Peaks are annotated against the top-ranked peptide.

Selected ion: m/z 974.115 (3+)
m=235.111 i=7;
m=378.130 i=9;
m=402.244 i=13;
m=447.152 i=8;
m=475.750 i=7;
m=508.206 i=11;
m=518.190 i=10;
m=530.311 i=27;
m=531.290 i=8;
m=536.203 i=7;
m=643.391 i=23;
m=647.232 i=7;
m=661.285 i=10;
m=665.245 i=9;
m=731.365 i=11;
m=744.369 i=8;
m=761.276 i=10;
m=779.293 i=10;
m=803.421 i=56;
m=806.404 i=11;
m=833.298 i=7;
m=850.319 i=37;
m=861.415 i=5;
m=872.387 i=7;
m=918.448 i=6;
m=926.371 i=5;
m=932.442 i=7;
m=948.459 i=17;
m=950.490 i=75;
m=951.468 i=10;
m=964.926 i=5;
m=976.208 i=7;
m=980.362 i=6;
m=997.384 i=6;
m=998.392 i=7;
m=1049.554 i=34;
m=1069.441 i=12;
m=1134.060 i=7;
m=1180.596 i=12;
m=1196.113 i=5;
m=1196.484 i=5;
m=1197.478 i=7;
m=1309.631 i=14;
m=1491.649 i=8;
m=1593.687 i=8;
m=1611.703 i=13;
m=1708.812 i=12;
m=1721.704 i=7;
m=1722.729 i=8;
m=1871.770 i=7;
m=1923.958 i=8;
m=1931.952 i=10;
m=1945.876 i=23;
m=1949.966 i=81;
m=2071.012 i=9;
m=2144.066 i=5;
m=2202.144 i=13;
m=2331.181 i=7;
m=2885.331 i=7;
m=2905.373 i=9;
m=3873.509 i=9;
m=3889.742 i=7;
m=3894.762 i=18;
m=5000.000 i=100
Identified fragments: [(402.244, "y3"), (530.311, "y4"), (643.391, "y5"), (803.421, "y6"), (950.490, "y7"), (475.750, "y7^2"), (1049.554, "y8"), (1180.596, "y9"), (1309.631, "y10"), (1923.958, "y16"), (2071.012, "y17"), (378.130, "b3"), (536.203, "b5"), (665.245, "b6"), (779.293, "b7"), (850.319, "b8"), (997.384, "b9"), (1196.484, "b11"), (1611.703, "b15"), (1871.770, "b17"), (918.448, "y15-17^2"), (447.152, "b4-18"), (518.190, "b5-18"), (647.232, "b6-18"), (761.276, "b7-18"), (833.298, "b8-17"), (980.362, "b9-17"), (1593.687, "b15-18"), (1722.729, "b16-18"), (235.111, "a2"), (508.206, "a5"), (998.392, "b9 13C"), (1197.478, "b11 13C")]
Peptide call: DFDSAENAFAQLSNTEMVFC[Carbamidomethyl]LQNLR 99%
Elemental formula: C125H190N34O43S2 | Explained intensity: 52%

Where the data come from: The sample originates from Adineta vaga. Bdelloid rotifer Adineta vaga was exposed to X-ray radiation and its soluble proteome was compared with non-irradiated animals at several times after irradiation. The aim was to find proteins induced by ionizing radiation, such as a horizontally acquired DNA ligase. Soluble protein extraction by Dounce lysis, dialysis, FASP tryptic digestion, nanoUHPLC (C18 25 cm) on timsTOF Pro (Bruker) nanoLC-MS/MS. Experimental condition: material: whole animal soluble protein extract. The digesting enzyme was trypsin. The instrument was timsTOF Pro.